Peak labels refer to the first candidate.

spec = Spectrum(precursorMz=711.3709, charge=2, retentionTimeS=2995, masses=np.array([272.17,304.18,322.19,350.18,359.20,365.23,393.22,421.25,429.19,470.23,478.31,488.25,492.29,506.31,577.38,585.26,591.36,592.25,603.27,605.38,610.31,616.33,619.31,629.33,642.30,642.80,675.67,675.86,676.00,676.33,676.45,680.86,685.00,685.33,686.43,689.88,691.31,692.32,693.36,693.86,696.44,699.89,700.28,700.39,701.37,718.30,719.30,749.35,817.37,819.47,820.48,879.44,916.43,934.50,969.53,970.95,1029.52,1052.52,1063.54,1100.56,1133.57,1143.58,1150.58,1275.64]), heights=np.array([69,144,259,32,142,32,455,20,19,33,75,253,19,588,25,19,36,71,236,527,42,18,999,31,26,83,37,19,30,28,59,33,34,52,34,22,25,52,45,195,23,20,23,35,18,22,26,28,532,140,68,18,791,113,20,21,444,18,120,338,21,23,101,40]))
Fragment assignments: {"272.17": "y2", "359.20": "y3", "488.25": "y4", "603.27": "y5", "718.30": "y6", "817.37": "y7", "916.43": "y8", "1029.52": "y9", "1100.56": "y10", "619.31": "y11++", "675.86": "y12++", "322.19": "b3", "393.22": "b4", "506.31": "b5", "605.38": "b6", "819.47": "b8", "934.50": "b9", "1063.54": "b10", "1150.58": "b11", "470.23": "y4-H2O", "585.26": "y5-H2O", "700.28": "y6-H2O", "610.31": "y11-H2O++", "304.18": "b3-H2O", "686.43": "b7-H2O", "365.23": "a4", "478.31": "a5", "577.38": "a6", "421.25": "int HAIV"}
Best match: AIHAIVVDDESPR, almost certain, 99%
Calculated monoisotopic mass: 1420.7310 Da; Precursor error: -2.7 ppm; Matched intensity: 83%; Observed mass: 1420.727 Da; Order not shown by the fragments: P12-R13

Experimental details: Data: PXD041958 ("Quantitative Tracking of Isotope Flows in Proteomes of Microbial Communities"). Experimental condition: organism: acid mine drainage microbial community; material: biofilm; time: time point 0; setting: laboratory bioreactor, 40 °C, aerobic. Proteins were cut into peptides with trypsin. Fragmentation: CID; instrument: LTQ Orbitrap Velos.